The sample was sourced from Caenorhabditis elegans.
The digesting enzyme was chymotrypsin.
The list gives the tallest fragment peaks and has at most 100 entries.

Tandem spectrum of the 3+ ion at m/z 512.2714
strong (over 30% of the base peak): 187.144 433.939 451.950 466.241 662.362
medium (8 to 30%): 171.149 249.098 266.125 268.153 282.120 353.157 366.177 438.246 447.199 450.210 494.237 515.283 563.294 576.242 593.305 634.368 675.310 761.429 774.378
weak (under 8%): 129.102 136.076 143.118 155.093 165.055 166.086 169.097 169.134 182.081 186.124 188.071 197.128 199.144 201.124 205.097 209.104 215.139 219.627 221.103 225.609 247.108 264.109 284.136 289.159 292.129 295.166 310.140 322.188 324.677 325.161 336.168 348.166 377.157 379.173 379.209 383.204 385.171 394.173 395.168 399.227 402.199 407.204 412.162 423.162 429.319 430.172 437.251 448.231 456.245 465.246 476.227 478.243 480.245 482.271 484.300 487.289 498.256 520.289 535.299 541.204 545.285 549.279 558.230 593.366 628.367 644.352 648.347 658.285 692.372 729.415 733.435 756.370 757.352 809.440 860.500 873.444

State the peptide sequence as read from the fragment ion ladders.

Neutral mass 1533.792 Da (precursor m/z 512.2714, 3+).

y ladder from the C-terminus, baseline water + proton = 19.018:
y1 182.081: +163.063 = Y
y2 310.140: +128.059 = Q
y3 447.199: +137.059 = H
y4 576.242: +129.043 = E
y5 675.310: +99.068 = V
y6 774.378: +99.068 = V
y7 873.444: +99.066 = V
MH+ minus the last y ion: 661.36 = a gap, not read here

b ladder, starting at 1.007 for a proton, read from the N-terminus:
b ion 282.120: +281.113 = a gap, not read here
b ion 353.157: +71.037 = A
b ion 466.241: +113.084 = L/I
b ion 563.294: +97.053 = P
b ion 662.362: +99.068 = V
b ion 761.429: +99.067 = V
b ion 860.500: +99.071 = V

Reading, N- to C-terminus: (281.113 Da)ALPVVVVEHQY (unresolved stretches are given as masses). I and L are not distinguished.

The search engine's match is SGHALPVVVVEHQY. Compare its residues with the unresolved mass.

The gap of 281.113 is SGH, calculated 281.112.
Calculated mass 1533.794 Da; observed 1533.792 Da.

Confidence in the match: almost certain, 99%
Annotated peaks: 182.08 is y1; 310.14 is y2; 447.20 is y3; 576.24 is y4; 675.31 is y5; 774.38 is y6; 873.44 is y7; 282.12 is b3; 353.16 is b4; 466.24 is b5; 563.29 is b6; 662.36 is b7; 761.43 is b8; 860.50 is b9; 292.13 is y2-18; 430.17 is y3-17; 558.23 is y4-18; 658.29 is y5-17; 756.37 is y6-18; 757.35 is y6-17; 478.24 is y8-17^2; 264.11 is b3-18; 448.23 is b5-18; 545.29 is b6-18; 644.35 is b7-18; 325.16 is a4; 438.25 is a5; 535.30 is a6; 634.37 is a7; 733.44 is a8; 266.13 is int. GHA; 322.19 is int. HAL; 348.17 is int. VEH-18; 366.18 is int. VEH; 377.16 is int. EHQ-18; 379.21 is int. GHAL; 395.17 is int. EHQ; 465.25 is int. VVEH; 494.24 is int. VEHQ; 136.08 is immonium Y